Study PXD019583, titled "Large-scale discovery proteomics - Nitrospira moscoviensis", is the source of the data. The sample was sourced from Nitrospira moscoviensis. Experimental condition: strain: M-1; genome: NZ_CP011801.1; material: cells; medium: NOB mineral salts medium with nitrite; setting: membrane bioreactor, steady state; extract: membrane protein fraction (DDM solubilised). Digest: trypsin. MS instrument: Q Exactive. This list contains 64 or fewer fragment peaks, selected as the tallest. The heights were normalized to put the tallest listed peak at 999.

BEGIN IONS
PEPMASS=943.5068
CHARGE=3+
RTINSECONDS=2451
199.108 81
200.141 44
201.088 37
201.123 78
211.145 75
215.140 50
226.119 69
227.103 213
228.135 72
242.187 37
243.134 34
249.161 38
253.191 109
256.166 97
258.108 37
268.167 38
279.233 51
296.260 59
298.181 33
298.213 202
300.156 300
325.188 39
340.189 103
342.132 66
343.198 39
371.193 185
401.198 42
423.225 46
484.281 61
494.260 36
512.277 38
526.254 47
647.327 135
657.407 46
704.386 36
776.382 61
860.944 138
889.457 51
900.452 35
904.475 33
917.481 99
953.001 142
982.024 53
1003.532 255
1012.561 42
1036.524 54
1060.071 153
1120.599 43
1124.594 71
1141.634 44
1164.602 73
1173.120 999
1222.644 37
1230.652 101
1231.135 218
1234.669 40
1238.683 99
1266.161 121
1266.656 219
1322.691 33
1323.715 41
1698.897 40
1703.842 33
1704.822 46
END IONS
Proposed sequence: IAIADPELTALGQETIRFLEAASWGR
ID confidence: 99%
Matched intensity: 71%; Bond coverage: 14 of 25; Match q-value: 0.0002; Source protein: Putative Molybdate ABC transporter, periplasmic binding protein (NITMOv2_1526, A0A0K2GAG1); Protein positions: 164-189; Organism: Nitrospira moscoviensis; Neutral mass: 2827.499 Da; Residues the ladder does not order: I1-A2, G12-R17, A21-R26
Fragment assignments:
y21 2+	1173.120
internal-IAD	300.156
y18 2+	1003.532
y23 2+ M+1	1266.656
internal-PE	227.103
b3	298.213
internal-AIAD	371.193
y19 2+	1060.071
y17 2+	953.001
y15 2+	860.944
y6	647.327
y23 2+	1266.161
internal-PEL	340.189
y22 2+	1230.652
y16 2+	917.481
internal-AIA	256.166
internal-PE-CO	199.108
y21-NH3 2+	1164.602
y20 2+	1124.594
internal-DPE	342.132
b5	484.281
y7	776.382
y9	1036.524
y8	889.457
internal-LT	215.140
y3-NH3	401.198
internal-TALG	343.198
internal-PELTA	512.277
internal-EA	201.088
internal-QE	258.108
internal-EL	243.134
y24 2+	1322.691
y15-NH3	1703.842